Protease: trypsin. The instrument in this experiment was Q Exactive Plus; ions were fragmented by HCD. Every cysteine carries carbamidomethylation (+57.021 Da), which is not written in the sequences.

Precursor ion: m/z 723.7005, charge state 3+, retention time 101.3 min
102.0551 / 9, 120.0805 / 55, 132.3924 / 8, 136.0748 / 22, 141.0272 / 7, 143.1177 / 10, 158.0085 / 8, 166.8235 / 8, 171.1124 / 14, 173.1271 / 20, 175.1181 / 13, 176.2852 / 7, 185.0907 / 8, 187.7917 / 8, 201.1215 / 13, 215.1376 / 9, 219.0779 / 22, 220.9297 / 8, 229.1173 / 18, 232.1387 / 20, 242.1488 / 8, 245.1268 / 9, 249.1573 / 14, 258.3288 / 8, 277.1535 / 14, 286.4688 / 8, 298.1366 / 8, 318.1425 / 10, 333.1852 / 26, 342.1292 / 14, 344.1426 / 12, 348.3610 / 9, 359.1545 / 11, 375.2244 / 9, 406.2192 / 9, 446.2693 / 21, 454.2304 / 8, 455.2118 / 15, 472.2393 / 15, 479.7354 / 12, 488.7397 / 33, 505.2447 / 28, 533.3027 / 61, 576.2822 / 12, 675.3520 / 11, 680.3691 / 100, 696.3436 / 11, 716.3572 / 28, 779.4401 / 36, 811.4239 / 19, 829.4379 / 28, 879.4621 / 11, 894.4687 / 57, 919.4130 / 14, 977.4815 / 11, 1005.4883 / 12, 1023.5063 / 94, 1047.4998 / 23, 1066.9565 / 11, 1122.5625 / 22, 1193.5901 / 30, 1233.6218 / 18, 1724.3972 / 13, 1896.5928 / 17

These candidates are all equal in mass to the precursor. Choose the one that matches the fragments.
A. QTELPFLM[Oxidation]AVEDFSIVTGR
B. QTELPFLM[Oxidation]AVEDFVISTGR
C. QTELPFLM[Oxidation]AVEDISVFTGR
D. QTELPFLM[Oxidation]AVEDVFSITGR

D fits best. Matched b and y ions by option: 12 for A, 13 for B, 12 for C and 15 for D.

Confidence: almost certain
Assigned peaks:
m/z 102.06: imm. E
m/z 120.08: imm. F
m/z 143.12: internal-AV-CO
m/z 171.11: internal-AV
m/z 173.13: internal-SI-CO
m/z 175.12: y1
m/z 201.12: internal-SI
m/z 215.14: internal-IT
m/z 219.08: internal-M[Oxidation]A
m/z 229.12: internal-VE
m/z 232.14: y2
m/z 245.13: internal-PF
m/z 333.19: y3
m/z 342.13: b3-NH3
m/z 344.14: internal-VED
m/z 359.15: b3
m/z 446.27: y4
m/z 454.23: b4-H2O
m/z 455.21: b4-NH3
m/z 472.24: b4
m/z 505.24: internal-PFLM[Oxidation]
m/z 533.30: y5
m/z 576.28: internal-PFLM[Oxidation]A
m/z 675.35: internal-PFLM[Oxidation]AV
m/z 680.37: y6
m/z 716.36: b6
m/z 779.44: y7
m/z 811.42: b7-H2O
m/z 829.44: b7
m/z 894.47: y8
m/z 1005.49: y9-H2O
m/z 1023.51: y9
m/z 1047.50: b9
m/z 1122.56: y10